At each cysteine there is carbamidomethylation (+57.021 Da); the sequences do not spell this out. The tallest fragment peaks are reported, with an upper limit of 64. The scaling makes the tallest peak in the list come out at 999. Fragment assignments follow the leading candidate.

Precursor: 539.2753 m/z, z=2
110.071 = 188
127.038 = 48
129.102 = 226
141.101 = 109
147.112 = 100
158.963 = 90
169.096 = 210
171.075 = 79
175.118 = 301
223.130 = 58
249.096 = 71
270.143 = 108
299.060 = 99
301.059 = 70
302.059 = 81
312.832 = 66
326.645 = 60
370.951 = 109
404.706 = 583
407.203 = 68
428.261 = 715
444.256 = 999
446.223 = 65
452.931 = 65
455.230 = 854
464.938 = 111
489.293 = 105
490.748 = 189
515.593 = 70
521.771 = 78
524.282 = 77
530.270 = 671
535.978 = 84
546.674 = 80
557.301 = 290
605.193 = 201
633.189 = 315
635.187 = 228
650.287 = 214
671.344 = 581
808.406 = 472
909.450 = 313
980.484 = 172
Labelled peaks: immonium H (110.071) | a_2 (141.101) | b_2 (169.096) | y_1 (175.118) | b_3 (270.143) | y_7(2+) (404.706) | b_4 (407.203) | y_4 (428.261) | y_8-H2O(2+) (446.223) | y_8(2+) (455.230) | y_9(2+) (490.748) | precursor-H2O(2+) (530.270) | y_5 (557.301) | b_6 (650.287) | y_6 (671.344) | y_7 (808.406) | y_8 (909.450) | y_9 (980.484)
Assignment: PATHNEPGVR, very strong
Molecular formula: C45H72N16O15; Error: -0.2 ppm; Intensity explained: 63%; Cleavages seen: 7 of 9; Protein: Septin-11 (SEPTIN11, Q9NVA2); Location: 70-79; Precursor neutral mass: 1076.536 Da; Cleavage: one end was not made by the enzyme; Residues the ladder does not order: P7-V9

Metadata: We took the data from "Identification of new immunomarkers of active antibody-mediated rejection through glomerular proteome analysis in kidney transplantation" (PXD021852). Taxon: Homo sapiens. The sample: material: laser-microdissected glomeruli from FFPE kidney allograft biopsy. Digest: trypsin. Instrument of acquisition: Orbitrap Fusion Lumos.